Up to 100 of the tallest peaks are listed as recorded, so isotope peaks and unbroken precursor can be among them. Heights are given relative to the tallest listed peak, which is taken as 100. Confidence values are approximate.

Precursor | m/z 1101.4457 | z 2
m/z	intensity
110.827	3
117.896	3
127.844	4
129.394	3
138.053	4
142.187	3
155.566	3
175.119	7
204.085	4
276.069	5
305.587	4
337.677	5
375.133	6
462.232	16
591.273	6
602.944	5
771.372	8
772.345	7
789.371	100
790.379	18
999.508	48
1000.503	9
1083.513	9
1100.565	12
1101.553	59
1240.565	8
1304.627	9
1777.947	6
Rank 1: VC(+57.02)DC(+57.02)TM(+15.99)DGM(+15.99)TPIPTEGTER
Probability correct: 90%
Calculated mass: 2200.8745 Da
Intensity explained: 62%
Order not shown by the fragments: V1-D3, C4-D7, G8-T10, P11-I12, P13-T14, G16-E18
Assignments: y7 789.37, y9 999.51, y7 iso1 790.38, y4 462.23, y9 iso1 1000.50, y12 1304.63, y7-H2O 771.37, y1 175.12, y7-NH3 772.35, b3 375.13, y5 591.27

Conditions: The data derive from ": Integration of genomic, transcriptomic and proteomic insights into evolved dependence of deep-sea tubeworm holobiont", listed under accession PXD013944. enzyme=trypsin. Instrument: LTQ Orbitrap.